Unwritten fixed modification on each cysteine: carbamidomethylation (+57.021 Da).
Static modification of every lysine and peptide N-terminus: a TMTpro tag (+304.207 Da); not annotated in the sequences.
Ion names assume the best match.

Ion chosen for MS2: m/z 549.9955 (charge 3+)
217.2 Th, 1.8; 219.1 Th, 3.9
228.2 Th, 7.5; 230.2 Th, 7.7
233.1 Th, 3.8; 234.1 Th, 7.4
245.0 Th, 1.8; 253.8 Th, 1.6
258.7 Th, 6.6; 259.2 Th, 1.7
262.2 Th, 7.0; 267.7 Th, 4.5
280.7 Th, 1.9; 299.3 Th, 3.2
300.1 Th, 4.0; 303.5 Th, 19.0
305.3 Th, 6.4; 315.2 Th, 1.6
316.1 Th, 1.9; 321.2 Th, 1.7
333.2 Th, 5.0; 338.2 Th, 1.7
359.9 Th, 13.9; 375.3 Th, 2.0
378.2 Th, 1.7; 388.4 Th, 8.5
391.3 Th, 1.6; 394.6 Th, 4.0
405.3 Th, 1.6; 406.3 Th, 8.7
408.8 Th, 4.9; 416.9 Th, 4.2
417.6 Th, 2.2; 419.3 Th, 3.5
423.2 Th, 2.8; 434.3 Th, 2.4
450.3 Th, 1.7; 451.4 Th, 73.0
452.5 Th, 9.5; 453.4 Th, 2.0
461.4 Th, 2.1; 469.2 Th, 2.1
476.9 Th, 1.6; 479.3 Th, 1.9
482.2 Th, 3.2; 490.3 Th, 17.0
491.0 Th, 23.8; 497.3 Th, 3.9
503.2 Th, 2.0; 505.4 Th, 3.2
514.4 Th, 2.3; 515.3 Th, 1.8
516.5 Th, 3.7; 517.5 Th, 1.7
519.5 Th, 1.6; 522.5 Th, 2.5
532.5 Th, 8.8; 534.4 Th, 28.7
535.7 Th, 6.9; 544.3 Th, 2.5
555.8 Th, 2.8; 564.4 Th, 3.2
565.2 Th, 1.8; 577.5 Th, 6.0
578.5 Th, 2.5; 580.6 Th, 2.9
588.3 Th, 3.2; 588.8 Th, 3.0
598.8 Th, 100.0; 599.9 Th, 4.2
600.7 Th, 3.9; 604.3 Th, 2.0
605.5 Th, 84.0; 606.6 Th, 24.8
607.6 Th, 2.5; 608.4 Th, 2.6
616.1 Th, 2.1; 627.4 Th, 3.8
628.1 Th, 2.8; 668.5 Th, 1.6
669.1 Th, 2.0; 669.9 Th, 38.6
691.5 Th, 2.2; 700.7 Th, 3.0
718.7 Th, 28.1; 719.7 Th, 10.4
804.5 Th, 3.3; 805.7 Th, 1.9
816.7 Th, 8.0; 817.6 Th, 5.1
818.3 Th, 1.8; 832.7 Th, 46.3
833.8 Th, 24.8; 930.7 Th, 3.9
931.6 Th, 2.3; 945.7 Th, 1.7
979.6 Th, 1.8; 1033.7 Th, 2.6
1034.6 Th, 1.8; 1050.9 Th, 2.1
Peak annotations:
451.4 y1
598.8 y2
669.9 y3
816.7 y4
930.7 y5
522.5 y6^2
406.3 b1
534.4 b2
605.5 b3
303.5 b3^2
718.7 b4
359.9 b4^2
832.7 b5
490.3 b6^2
1050.9 b7
577.5 a3
452.5 y1 13C
599.9 y2 13C
606.6 b3 13C
719.7 b4 13C
817.6 y4 13C
833.8 b5 13C
931.6 y5 13C
Best match: TQALNFAFK (99%)
Backbone bonds with an ion: 8 of 8
Peptide ends: one end was not made by the enzyme

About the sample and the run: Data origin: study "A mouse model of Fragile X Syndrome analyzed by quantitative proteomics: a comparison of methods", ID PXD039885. Sample species: Mus musculus. Peptides were generated by digestion with trypsin. MS2 spectra: HCD, acquired on Orbitrap Eclipse. Low-resolution MS/MS; allow 0.5 m/z on fragment masses.